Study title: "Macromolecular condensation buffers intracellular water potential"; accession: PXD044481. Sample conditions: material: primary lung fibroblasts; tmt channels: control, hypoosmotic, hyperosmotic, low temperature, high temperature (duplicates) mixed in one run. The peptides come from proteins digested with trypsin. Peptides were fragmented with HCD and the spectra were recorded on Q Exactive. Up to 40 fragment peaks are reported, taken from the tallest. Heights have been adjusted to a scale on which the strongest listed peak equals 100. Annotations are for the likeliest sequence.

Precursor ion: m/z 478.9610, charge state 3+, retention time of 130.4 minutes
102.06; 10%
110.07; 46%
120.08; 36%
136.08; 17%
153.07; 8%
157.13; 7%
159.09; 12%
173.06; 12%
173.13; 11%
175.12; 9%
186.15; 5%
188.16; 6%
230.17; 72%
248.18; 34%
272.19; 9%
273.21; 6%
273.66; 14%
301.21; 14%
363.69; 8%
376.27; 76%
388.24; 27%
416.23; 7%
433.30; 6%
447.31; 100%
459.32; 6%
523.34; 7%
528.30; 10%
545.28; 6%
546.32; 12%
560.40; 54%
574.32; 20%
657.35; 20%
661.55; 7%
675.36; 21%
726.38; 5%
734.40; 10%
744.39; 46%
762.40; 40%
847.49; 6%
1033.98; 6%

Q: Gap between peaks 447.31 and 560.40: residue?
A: Gap: 113.09 | Match: leucine or isoleucine (L/I) | Residue mass: 113.08

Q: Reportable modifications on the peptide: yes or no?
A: Yes, namely a TMT 6/10/11-plex tag on the N-terminus and a TMT 6/10/11-plex tag on K9.

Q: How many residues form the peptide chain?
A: Length: 9 residues.

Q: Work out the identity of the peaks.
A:
  376.27 y1 +K[TMT6plex]
  447.31 y2 +A
  560.40 y3 +L
  301.21 b1 +[TMT6plex]-A
  388.24 b2 +S
  574.32 b3 +W
  675.36 b4 +T
  762.40 b5 +S
  272.19 y3-NH3++
  657.35 b4-H2O
  744.39 b5-H2O
  273.21 a1
  546.32 a3
  734.40 a5
  159.09 Imm-W
  230.17 tag ion

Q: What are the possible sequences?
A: [TMT6plex]-ASWTSILAK[TMT6plex]
Match probability: 99%

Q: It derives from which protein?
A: TBC1 domain family member 13 (Tbc1d13, Q8R3D1), residues 57 to 65.

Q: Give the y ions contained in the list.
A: y1, y2 and y3.

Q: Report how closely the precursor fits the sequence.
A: Expected m/z 478.9622; deviation -2.5 ppm.

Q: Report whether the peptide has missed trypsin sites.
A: None were missed.